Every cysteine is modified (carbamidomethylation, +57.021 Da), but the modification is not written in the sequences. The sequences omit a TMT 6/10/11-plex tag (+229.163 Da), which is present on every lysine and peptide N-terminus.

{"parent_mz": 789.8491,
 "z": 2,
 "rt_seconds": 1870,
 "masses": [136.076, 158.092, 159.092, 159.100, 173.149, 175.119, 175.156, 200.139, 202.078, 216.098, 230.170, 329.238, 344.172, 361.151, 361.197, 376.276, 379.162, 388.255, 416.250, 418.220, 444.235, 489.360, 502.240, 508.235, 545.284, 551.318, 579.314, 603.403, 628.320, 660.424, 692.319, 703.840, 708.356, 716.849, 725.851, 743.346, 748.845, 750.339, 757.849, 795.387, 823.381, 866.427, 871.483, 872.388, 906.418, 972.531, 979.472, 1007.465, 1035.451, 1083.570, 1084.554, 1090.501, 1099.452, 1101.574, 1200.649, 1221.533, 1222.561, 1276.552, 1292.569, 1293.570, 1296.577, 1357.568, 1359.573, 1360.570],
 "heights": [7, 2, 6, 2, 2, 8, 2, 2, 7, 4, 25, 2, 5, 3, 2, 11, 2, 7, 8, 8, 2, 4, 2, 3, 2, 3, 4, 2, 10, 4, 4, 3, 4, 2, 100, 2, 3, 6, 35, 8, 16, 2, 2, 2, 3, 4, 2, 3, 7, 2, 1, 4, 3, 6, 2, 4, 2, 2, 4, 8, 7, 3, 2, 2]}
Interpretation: WYEDM[Oxidation]TM[Oxidation]WR
How sure: 99%
Calculated monoisotopic mass: 1577.6846 Da; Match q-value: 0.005; Neutral mass: 1577.684 Da; Stretches of unproven order: M5-T6
Fragment matches:
ion	m/z
immonium Y	136.076
y1-NH3	158.092
immonium W	159.092
y1	175.119
tag ion	230.170
y2-NH3	344.172
y2	361.197
a1	388.255
b1	416.250
y3-CH4SO	444.235
y3	508.235
y4-CH4SO	545.284
a2	551.318
b2	579.314
y5-CH4SO	692.319
b3	708.356
p-CH4SO(2+)	757.849
a4	795.387
b4	823.381
b5-CH4SO	906.418
b6-CH4SO	1007.465
y8-CH4SO	1099.452

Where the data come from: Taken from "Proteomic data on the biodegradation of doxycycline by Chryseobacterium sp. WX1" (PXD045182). In terms of species, the sample is from Chryseobacterium sp. P567. Recorded for this sample: strain: WX1; material: cells; time: 24 h; medium: doxycycline degradation medium. Digestion protease: trypsin. The measurements used Orbitrap Exploris 480 as the mass spectrometer and HCD for fragmentation.